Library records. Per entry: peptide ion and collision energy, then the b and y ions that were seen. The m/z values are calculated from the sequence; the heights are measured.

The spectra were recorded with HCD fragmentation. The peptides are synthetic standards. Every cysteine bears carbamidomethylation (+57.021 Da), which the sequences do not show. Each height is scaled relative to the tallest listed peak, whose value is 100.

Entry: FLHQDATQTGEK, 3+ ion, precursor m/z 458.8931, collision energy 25
• 147.113 → 15 <y1>
• 217.616 → 5 <y4^2>
• 261.160 → 8 <b2>
• 263.642 → 2 <b4^2>
• 276.155 → 5 <y2>
• 281.645 → 7 <y5^2>
• 321.156 → 36 <b5^2>
• 332.169 → 17 <y6^2>
• 333.177 → 30 <y3>
• 356.674 → 20 <b6^2>
• 367.688 → 2 <y7^2>
• 407.198 → 21 <b7^2>
• 434.225 → 100 <y4>
• 471.227 → 8 <b8^2>
• 489.230 → 2 <y9^2>
• 521.751 → 3 <b9^2>
• 526.277 → 8 <b4>
• 557.760 → 23 <y10^2>
• 562.283 → 61 <y5>
• 614.302 → 24 <y11^2>
• 641.304 → 27 <b5>
• 663.331 → 57 <y6>
• 712.341 → 53 <b6>
• 734.368 → 7 <y7>
• 813.389 → 14 <b7>
• 849.395 → 3 <y8>
• 941.448 → 3 <b8>
• 977.453 → 4 <y9>

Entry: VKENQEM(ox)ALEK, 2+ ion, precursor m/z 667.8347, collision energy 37
• 147.113 → 100 <y1>
• 228.171 → 87 <b2>
• 276.155 → 78 <y2>
• 304.160 → 4 <y5^2>
• 357.213 → 67 <b3>
• 364.682 → 3 <b6^2>
• 389.239 → 46 <y3>
• 438.200 → 13 <b7^2>
• 460.277 → 64 <y4>
• 471.256 → 9 <b4>
• 599.315 → 11 <b5>
• 607.312 → 34 <y5>
• 618.300 → 73 <y10^2>
• 728.357 → 16 <b6>
• 736.355 → 35 <y6>
• 864.413 → 18 <y7>
• 875.393 → 12 <b7>
• 946.430 → 27 <b8>
• 978.456 → 52 <y8>
• 1059.514 → 7 <b9>
• 1107.499 → 78 <y9>
• 1235.594 → 5 <y10>

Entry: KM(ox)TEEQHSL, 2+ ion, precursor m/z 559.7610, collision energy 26
• 110.071 → 28 <imm H>
• 219.134 → 25 <y2>
• 276.138 → 10 <b2>
• 356.193 → 21 <y3>
• 450.698 → 77 <b7^2>
• 484.251 → 11 <y4>
• 494.214 → 100 <b8^2>
• 495.713 → 8 <y8^2>
• 506.228 → 7 <b4>
• 613.294 → 6 <y5>
• 635.271 → 11 <b5>
• 742.337 → 8 <y6>
• 763.329 → 44 <b6>
• 843.384 → 41 <y7>
• 900.388 → 23 <b7>
• 990.420 → 58 <y8>

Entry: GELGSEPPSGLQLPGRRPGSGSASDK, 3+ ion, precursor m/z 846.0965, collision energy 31
• 147.113 → 2 <y1>
• 187.071 → 14 <b2>
• 300.155 → 4 <b3>
• 357.177 → 3 <b4>
• 444.209 → 2 <b5>
• 573.251 → 3 <b6>
• 885.466 → 2 <y18^2>
• 933.993 → 14 <y19^2>
• 961.470 → 2 <y10>
• 982.519 → 100 <y20^2>
• 1047.040 → 11 <y21^2>
• 1090.556 → 13 <y22^2>
• 1119.067 → 27 <y23^2>
• 1175.609 → 5 <y24^2>

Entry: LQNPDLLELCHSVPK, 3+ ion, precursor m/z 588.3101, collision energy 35
• 147.113 → 32 <y1>
• 242.150 → 84 <b2>
• 244.166 → 100 <y2>
• 284.166 → 3 <y5^2>
• 343.234 → 3 <y3>
• 356.193 → 4 <b3>
• 430.266 → 5 <y4>
• 541.787 → 9 <y9^2>
• 567.325 → 14 <y5>
• 598.329 → 3 <y10^2>
• 655.842 → 3 <y11^2>
• 681.357 → 3 <b6>
• 704.369 → 27 <y12^2>
• 727.356 → 20 <y6>
• 761.390 → 4 <y13^2>
• 840.440 → 21 <y7>
• 969.482 → 39 <y8>
• 1082.566 → 23 <y9>
• 1195.650 → 12 <y10>
• 1310.677 → 5 <y11>

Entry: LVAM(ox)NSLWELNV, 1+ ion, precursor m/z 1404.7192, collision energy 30
• 431.232 → 44 <b4>
• 632.307 → 100 <b6>
• 745.391 → 50 <b7>
• 931.471 → 68 <b8>
• 1060.513 → 63 <b9>

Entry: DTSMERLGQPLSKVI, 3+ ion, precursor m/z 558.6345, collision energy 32
• 132.102 → 66 <y1>
• 217.082 → 90 <b2>
• 231.170 → 21 <y2>
• 304.114 → 10 <b3>
• 328.721 → 100 <y6^2>
• 359.265 → 17 <y3>
• 446.297 → 31 <y4>
• 509.735 → 4 <b9^2>
• 555.853 → 8 <y10^2>
• 620.375 → 37 <y11^2>
• 656.434 → 79 <y6>
• 685.895 → 36 <y12^2>
• 729.411 → 92 <y13^2>
• 771.901 → 5 <b14^2>
• 890.404 → 17 <b8>
• 1018.462 → 26 <b9>